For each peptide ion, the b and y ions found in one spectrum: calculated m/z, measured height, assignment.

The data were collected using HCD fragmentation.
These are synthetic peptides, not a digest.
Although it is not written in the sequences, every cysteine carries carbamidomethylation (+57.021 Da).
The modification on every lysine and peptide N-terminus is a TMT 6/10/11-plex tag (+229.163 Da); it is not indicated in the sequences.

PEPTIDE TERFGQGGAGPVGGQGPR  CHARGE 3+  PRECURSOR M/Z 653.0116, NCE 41
175.119 [200] y1
272.172 [154] y2
308.684 [185] b3++
329.193 [185] y3
331.218 [108] b1
384.212 [123] y8++
410.729 [62] b5++
412.722 [15] y9++
457.252 [62] y4
460.260 [185] b2
474.759 [62] b6++
503.269 [46] b7++
514.273 [154] y5
531.780 [169] b8++
567.299 [185] b9++
571.295 [1000] y6
595.809 [969] b10++
644.336 [261] b11++
670.363 [400] y7
693.870 [277] b12++
722.381 [215] b13++
749.387 [169] y16++
750.891 [215] b14++
767.416 [400] y8
813.908 [92] y17++
814.921 [169] b15++
820.451 [62] b5
824.437 [508] y9
843.431 [77] b16++
891.958 [123] b17++
895.474 [154] y10
952.496 [138] y11
1009.517 [308] y12
1133.590 [46] b9
1137.576 [31] y13
1190.612 [123] b10
1194.597 [108] y14
1341.666 [77] y15

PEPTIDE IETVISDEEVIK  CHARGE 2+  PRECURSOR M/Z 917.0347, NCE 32
343.254 [333] b1
376.276 [500] y1
472.297 [1000] b2
489.360 [167] y2
573.345 [167] b3
672.413 [1000] b4
785.497 [333] b5
846.513 [167] y5
987.556 [167] b7
1048.572 [333] y7
1161.656 [333] y8
1245.641 [167] b9
1344.710 [167] b10
1490.815 [167] y11

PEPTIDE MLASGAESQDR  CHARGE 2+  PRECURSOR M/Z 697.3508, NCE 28
175.119 [1000] y1
290.146 [70] y2
361.211 [550] b1
474.295 [460] b2
505.237 [530] y4
545.332 [340] b3
632.364 [160] b4
760.422 [200] b6
762.338 [130] y7
849.370 [320] y8
889.465 [480] b7
920.407 [340] y9
976.497 [110] b8
1033.491 [420] y10
1219.583 [560] b10

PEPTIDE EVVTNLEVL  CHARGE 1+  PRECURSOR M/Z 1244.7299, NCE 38
132.102 [10] y1
231.170 [70] y2
359.213 [1000] b1
360.213 [320] y3
458.281 [880] b2
557.350 [450] b3
658.397 [250] b4
772.440 [260] b5
885.524 [90] b6
886.524 [160] y8
1014.567 [40] b7
1113.635 [10] b8

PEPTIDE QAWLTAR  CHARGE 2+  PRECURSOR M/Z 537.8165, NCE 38
175.119 [1000] y1
246.156 [100] y2
347.204 [80] y3
358.229 [470] b1
429.266 [530] b2
460.288 [100] y4
615.345 [670] b3
646.367 [140] y5
717.404 [320] y6
728.429 [390] b4
829.477 [240] b5
900.514 [100] b6

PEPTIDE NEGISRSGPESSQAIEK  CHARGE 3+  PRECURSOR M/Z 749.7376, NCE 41
344.213 [390] b1
376.276 [1000] y1
443.751 [130] b6++
473.256 [460] b2
505.318 [890] y2
515.778 [90] b8++
530.277 [370] b3
618.402 [490] y3
628.825 [240] b10++
643.361 [440] b4
672.341 [70] b11++
689.440 [490] y4
715.857 [120] b12++
730.393 [220] b5
759.410 [50] y12++
779.887 [580] b13++
815.405 [390] b14++
817.498 [140] y5
859.468 [50] y14++
871.947 [170] b15++
887.978 [180] y15++
904.530 [130] y6
936.468 [130] b16++
952.500 [70] y16++
991.562 [130] y7
1030.548 [60] b8
1274.679 [50] y10
1361.711 [40] y11

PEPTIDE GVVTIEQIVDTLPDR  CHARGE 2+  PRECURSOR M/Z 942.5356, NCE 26
175.119 [440] y1
287.192 [70] b1
386.260 [270] b2
387.199 [200] y3
485.328 [270] b3
500.283 [80] y4
586.376 [170] b4
601.330 [1000] y5
699.460 [220] b5
716.357 [120] y6
815.426 [90] y7
828.503 [170] b6
928.510 [70] y8
956.561 [120] b7
1056.568 [170] y9
1069.646 [160] b8
1185.611 [190] y10
1283.741 [720] b10
1298.695 [110] y11
1384.788 [60] b11
1399.743 [260] y12
1497.873 [130] b12
1498.811 [230] y13
1597.880 [40] y14
1709.952 [210] b14

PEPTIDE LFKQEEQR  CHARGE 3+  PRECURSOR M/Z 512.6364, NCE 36
175.119 [510] y1
303.178 [830] y2
343.254 [180] b1
424.294 [260] b3++
432.220 [150] y3
488.323 [300] b4++
490.323 [70] b2
523.793 [60] y6++
552.845 [580] b5++
561.263 [30] y4
597.327 [290] y7++
617.366 [1000] b6++
681.395 [330] b7++

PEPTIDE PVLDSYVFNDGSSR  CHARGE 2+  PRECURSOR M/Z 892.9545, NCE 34
175.119 [140] y1
262.151 [20] y2
327.223 [20] b1
349.183 [10] y3
406.204 [1000] y4
426.291 [280] b2
521.231 [30] y5
539.375 [140] b3
635.274 [30] y6
654.402 [440] b4
741.434 [110] b5
782.343 [50] y7
881.411 [40] y8
904.498 [150] b6
1003.566 [140] b7
1044.474 [30] y9
1131.506 [260] y10
1150.635 [30] b8
1246.533 [80] y11
1264.677 [20] b9
1359.618 [60] y12
1379.704 [90] b10
1458.686 [20] y13
1610.790 [20] b13

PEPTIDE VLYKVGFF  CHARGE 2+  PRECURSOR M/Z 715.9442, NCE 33
166.086 [20] y1
313.155 [40] y2
329.239 [750] b1
442.323 [400] b2
481.826 [650] b4++
531.360 [770] b5++
559.871 [660] b6++
605.386 [210] b3
633.405 [1000] b7++
826.502 [200] y5
989.566 [270] y6
1102.650 [490] y7

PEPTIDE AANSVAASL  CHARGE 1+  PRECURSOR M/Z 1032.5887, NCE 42
132.102 [10] y1
219.134 [40] y2
301.207 [950] b1
372.244 [630] b2
486.287 [990] b3
573.319 [1000] b4
672.388 [340] b5
743.425 [200] b6
814.462 [20] b7

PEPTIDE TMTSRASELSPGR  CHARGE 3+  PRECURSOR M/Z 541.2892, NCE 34
165.100 [50] y3++
175.119 [1000] y1
208.616 [20] y4++
232.140 [60] y2
329.193 [540] y3
331.218 [260] b1
403.723 [380] b5++
408.714 [10] y8++
416.225 [630] y4
439.242 [60] b6++
462.258 [370] b2
482.758 [90] b7++
486.765 [50] y9++
529.309 [880] y5
547.279 [910] b8++
563.306 [430] b3
580.805 [100] y11++
603.821 [320] b9++
646.325 [210] y12++
647.337 [720] b10++
650.338 [230] b4
658.352 [330] y6
695.864 [60] b11++
724.374 [420] b12++
745.384 [600] y7
816.421 [710] y8
1093.551 [90] b8
1293.667 [60] b10

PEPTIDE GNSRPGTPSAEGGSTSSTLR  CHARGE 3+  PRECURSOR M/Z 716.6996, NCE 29
175.119 [868] y1
287.192 [76] b1
288.203 [94] y2
322.688 [585] b4++
399.725 [76] b6++
401.235 [57] b2
450.248 [302] b7++
476.283 [94] y4
542.291 [189] b9++
563.315 [113] y5
577.809 [245] b10++
625.305 [453] y13++
642.331 [792] b11++
644.368 [113] b4
664.362 [94] y6
670.841 [76] b12++
699.352 [283] b13++
742.868 [302] b14++
751.394 [94] y7
752.866 [76] y16++
793.392 [340] b15++
808.416 [226] y8
836.908 [358] b16++
865.437 [1000] y9
880.424 [321] b17++
930.948 [585] b18++
931.454 [679] y19++
987.490 [547] b19++
994.480 [434] y10
1065.517 [283] y11
1152.549 [170] y12
1249.602 [642] y13
1504.724 [377] y16